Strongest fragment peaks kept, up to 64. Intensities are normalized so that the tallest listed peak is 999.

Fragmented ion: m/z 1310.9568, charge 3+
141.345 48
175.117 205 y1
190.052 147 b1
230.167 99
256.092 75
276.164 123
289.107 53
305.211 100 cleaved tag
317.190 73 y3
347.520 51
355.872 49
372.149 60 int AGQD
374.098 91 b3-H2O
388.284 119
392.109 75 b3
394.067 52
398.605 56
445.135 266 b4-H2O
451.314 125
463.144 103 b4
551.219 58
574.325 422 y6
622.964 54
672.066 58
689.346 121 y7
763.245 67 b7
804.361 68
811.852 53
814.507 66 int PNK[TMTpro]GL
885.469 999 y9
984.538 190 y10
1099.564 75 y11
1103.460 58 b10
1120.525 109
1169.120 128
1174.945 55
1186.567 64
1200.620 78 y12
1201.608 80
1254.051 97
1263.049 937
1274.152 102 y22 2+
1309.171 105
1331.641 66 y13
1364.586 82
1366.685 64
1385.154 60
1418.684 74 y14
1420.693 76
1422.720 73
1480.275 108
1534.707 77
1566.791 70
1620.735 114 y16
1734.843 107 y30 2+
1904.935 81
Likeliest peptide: [Acetyl]-M[Oxidation]DSAGQDINLNS[Phospho]PNK[TMTpro]GLLSDSMTDVPVDTGVAAR
Conf.: high
Calculated mass: 3929.8349 Da | Error: +3.5 ppm | Intensity explained: 52% | Cleavages seen: 17 of 33 | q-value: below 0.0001 | Source protein: Tumor protein D54 (TPD52L2, O43399)

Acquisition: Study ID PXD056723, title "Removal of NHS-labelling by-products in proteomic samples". Species in the dataset: Homo sapiens and Bos taurus. Conditions of this sample: strain: Expi293; material: cell line tryptic peptides; treatment: pooled quench conditions; extract: phosphopeptide enriched (Zr IMAC); pooled channels: Tris, hydroxylamine, methylamine quench. Proteolysis was carried out with trypsin. MS/MS on Orbitrap Ascend, fragmentation by HCD.